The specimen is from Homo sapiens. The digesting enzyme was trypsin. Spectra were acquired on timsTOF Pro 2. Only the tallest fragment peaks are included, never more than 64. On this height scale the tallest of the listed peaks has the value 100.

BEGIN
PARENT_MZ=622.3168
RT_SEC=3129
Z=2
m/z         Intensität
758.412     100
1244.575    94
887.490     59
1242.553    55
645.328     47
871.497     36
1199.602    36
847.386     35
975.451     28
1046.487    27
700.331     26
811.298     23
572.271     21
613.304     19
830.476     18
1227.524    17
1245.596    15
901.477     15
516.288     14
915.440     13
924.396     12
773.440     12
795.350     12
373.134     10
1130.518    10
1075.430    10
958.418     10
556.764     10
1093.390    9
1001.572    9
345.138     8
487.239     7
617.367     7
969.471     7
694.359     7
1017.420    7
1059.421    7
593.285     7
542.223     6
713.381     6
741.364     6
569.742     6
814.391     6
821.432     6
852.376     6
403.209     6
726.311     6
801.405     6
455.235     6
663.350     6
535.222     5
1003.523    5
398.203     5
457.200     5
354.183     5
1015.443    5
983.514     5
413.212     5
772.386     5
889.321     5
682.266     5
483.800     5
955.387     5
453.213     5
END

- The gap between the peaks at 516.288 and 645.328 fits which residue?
  The gap amounts to 129.040; the matching residue is glutamate (E) at residue mass 129.043.

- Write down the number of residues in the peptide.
  The peptide is 11 residues long.

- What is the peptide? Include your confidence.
  #1 AGDEILEINNR 99%

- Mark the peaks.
  m/z 758.412: y6
m/z 645.328: y5
m/z 871.497: y7
m/z 613.304: parent-18^2
m/z 516.288: y4
m/z 373.134: b4
m/z 345.138: a4
m/z 983.514: y8-17

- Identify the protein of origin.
  Rho guanine nucleotide exchange factor TIAM1 (TIAM1, Q13009), residues 891 to 901.

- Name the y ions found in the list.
  y4, y5, y6 and y7.